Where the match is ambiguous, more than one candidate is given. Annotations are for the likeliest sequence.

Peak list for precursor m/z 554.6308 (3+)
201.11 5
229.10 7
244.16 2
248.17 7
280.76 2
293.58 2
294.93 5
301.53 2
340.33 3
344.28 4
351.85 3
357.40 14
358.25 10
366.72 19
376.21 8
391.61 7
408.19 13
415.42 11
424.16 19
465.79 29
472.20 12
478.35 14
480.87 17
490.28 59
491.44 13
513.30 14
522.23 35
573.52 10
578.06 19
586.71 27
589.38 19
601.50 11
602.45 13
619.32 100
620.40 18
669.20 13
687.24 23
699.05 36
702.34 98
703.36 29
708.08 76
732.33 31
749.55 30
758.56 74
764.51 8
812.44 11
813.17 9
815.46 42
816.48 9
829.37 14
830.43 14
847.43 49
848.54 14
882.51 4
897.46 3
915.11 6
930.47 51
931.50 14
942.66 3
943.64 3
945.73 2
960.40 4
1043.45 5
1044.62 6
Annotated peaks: 248.17 -> y2 | 351.85 -> b6²⁺ | 366.72 -> y6²⁺ | 376.21 -> y3 | 408.19 -> b7²⁺ | 415.42 -> y7-H2O²⁺ | 424.16 -> y7²⁺ | 465.79 -> b8²⁺ | 480.87 -> y8²⁺ | 490.28 -> y4 | 491.44 -> y4 13C | 513.30 -> b9-H2O²⁺ | 522.23 -> b9²⁺ | 578.06 -> b10-H2O²⁺ | 586.71 -> b10²⁺ | 589.38 -> b5 | 619.32 -> y5 | 620.40 -> y5 13C | 699.05 -> b12-H2O²⁺ | 702.34 -> b6 | 703.36 -> b6 13C | 708.08 -> b12²⁺ | 732.33 -> y6 | 749.55 -> b13-H2O²⁺ | 758.56 -> b13²⁺ | 815.46 -> b7 | 816.48 -> b7 13C | 829.37 -> y7-H2O | 830.43 -> y7-NH3 | 847.43 -> y7 | 848.54 -> y7 13C | 930.47 -> b8 | 931.50 -> b8 13C | 960.40 -> y8 | 1043.45 -> b9
Candidate peptides:
#1 KVETMLLDLENQTK (99%)
Formula: C71H124N18O25S | Monoisotopic mass: 1660.8706 Da | Share of listed intensity explained: 83% | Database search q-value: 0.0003 | Species: Bacillus subtilis | Order taken from the database: K1-M5

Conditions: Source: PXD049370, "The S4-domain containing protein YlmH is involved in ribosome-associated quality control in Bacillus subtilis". Sampled organism(s): Bacillus subtilis subsp. subtilis str. 168. The sample: strain: 168; material: cells; medium: LB; extract: anti-FLAG affinity pull-down, in-gel tryptic digest. enzyme=trypsin. Which instrument? Q Exactive Plus. MS2 resolution: low (0.5 m/z tolerance).